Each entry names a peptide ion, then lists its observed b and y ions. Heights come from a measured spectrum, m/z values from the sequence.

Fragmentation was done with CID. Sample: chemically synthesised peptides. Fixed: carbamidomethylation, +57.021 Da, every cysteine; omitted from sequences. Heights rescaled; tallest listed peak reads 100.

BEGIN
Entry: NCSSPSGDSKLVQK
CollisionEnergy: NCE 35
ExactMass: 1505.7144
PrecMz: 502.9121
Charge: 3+
M/Z;norm. int. [%];Annotation
275.171;15;y2
351.729;7;y6(2+)
437.753;2;y8(2+)
449.145;1;b4
481.269;2;y9(2+)
487.324;2;y4
529.796;23;y10(2+)
573.312;25;y11(2+)
616.828;100;y12(2+)
696.843;5;y13(2+)
702.451;7;y6
END

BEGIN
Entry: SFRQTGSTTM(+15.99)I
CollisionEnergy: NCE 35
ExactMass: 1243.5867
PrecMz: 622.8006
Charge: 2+
M/Z;norm. int. [%];Annotation
235.108;3;b2
279.137;33;y2
380.185;18;y3
391.209;12;b3
433.212;3;b8(2+)
481.233;18;y4
483.736;3;b9(2+)
505.750;8;y9(2+)
519.267;17;b4
557.253;100;b10(2+)
568.265;13;y5
579.285;14;y10(2+)
677.337;21;b6
726.334;16;y7
764.369;32;b7
854.392;12;y8
865.416;36;b8
966.464;59;b9
1010.494;12;y9
1113.499;4;b10
END

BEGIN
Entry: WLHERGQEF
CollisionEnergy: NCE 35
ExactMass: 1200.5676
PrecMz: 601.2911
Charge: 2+
M/Z;norm. int. [%];Annotation
283.640;1;b4(2+)
295.129;2;y2
300.171;5;b2
437.230;10;b3
451.709;100;y7(2+)
454.230;8;b7(2+)
508.251;7;y8(2+)
518.752;64;b8(2+)
566.272;5;b4
636.310;5;y5
722.373;5;b5
765.353;15;y6
902.411;29;y7
907.453;9;b7
1015.496;2;y8
1036.496;1;b8
END

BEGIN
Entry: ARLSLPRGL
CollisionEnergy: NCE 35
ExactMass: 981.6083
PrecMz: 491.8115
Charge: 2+
M/Z;norm. int. [%];Annotation
189.123;6;y2
228.146;19;b2
341.230;3;b3
397.753;100;b7(2+)
426.264;19;b8(2+)
428.262;6;b4
442.277;45;y4
456.293;6;y8(2+)
541.346;71;b5
555.361;16;y5
642.393;58;y6
755.477;87;y7
END

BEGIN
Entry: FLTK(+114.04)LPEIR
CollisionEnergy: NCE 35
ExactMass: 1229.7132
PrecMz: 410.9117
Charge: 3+
M/Z;norm. int. [%];Annotation
175.119;3;y1
257.653;91;y4(2+)
261.160;27;b2
288.203;20;y2
302.676;2;b4(2+)
314.195;2;y5(2+)
359.218;52;b5(2+)
362.207;5;b3
417.246;6;y3
435.264;3;y6(2+)
472.266;3;b7(2+)
485.788;80;y7(2+)
514.298;100;y4
528.808;4;b8(2+)
542.330;8;y8(2+)
604.345;5;b4
627.382;2;y5
717.429;19;b5
END

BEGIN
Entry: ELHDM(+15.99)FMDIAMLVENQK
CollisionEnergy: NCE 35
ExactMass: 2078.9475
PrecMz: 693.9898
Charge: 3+
M/Z;norm. int. [%];Annotation
243.134;5;b2
275.171;3;y2
365.708;2;y6(2+)
380.193;2;b3
389.214;57;y3
431.229;11;y7(2+)
460.686;5;b7(2+)
466.747;6;y8(2+)
495.220;2;b4
518.257;76;y4
523.289;1;y9(2+)
574.741;40;b9(2+)
580.803;5;y10(2+)
610.260;72;b10(2+)
617.325;100;y5
642.255;2;b5
646.323;1;y11(2+)
675.780;69;b11(2+)
719.857;7;y12(2+)
730.409;48;y6
732.322;96;b12(2+)
781.856;59;b13(2+)
846.378;65;b14(2+)
861.450;32;y7
903.399;8;b15(2+)
919.418;5;y15(2+)
920.364;6;b7
932.487;38;y8
967.428;16;b16(2+)
975.960;2;y16(2+)
1035.391;6;b8
1045.571;1;y9
1148.475;5;b9
1160.598;2;y10
1219.512;13;b10
1350.553;7;b11
1463.637;1;b12
END

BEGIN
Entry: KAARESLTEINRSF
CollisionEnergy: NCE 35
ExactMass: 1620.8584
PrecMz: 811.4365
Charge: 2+
M/Z;norm. int. [%];Annotation
409.219;5;y3
427.278;17;b4
493.767;10;b9(2+)
523.262;12;y4
550.309;5;b10(2+)
556.320;19;b5
598.301;5;y10(2+)
607.330;7;b11(2+)
636.346;88;y5
643.352;5;b6
676.352;33;y11(2+)
685.381;100;b12(2+)
711.870;31;y12(2+)
728.897;88;b13(2+)
747.389;33;y13(2+)
756.436;14;b7
765.389;17;y6
857.484;10;b8
866.437;21;y7
979.521;10;y8
986.527;95;b9
1066.553;50;y9
1099.611;24;b10
1195.595;43;y10
1213.654;14;b11
END